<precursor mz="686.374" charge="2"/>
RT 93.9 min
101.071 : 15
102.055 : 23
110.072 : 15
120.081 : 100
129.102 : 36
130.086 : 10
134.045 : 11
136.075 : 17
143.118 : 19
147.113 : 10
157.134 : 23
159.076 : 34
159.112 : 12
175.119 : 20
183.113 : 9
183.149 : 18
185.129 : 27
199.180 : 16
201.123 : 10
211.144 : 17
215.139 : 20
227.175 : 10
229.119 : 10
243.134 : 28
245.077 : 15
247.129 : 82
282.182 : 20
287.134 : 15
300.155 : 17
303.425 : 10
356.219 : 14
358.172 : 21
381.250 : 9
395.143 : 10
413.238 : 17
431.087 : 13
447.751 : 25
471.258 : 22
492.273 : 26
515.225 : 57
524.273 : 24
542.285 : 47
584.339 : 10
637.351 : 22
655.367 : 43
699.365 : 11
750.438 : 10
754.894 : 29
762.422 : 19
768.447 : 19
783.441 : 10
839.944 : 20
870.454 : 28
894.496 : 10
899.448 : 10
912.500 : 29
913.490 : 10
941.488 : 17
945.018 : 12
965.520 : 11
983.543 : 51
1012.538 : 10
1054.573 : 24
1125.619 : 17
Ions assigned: 134.045 y1 | 247.129 y2 | 300.155 b2 | 413.238 b3 | 542.285 b4 | 655.367 b5 | 768.447 b6 | 912.500 b8 | 983.543 b9 | 1054.573 b10 | 1125.619 b11 | 229.119 y2-H2O | 699.365 y8-H2O | 941.488 y10-H2O | 524.273 b4-H2O | 637.351 b5-H2O | 750.438 b6-H2O | 894.496 b8-H2O | 965.520 b9-H2O | 159.076 a1 | 287.134 internal SGAA | 356.219 internal LIE | 102.055 imm E
Match: [Carbamidomethyl]-ELIEIISGAAALD (0.45); alternatively ELIE[Carbamidomethyl]IISGAAALD (0.20); alternatively E[Carbamidomethyl]LIEIISGAAALD (0.10)
Positional isomers that this scan does not fully resolve.
Measured neutral mass: 1370.733 Da

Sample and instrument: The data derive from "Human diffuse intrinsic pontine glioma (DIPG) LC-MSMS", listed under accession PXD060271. This one is from Homo sapiens. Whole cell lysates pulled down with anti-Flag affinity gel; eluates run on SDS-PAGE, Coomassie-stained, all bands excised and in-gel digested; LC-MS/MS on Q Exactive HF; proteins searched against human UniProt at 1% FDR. Sample details: material: cells; extract: anti-Flag immunoprecipitation. The protease used was trypsin. Instrument used: Q Exactive HF. Fragmentation used: HCD.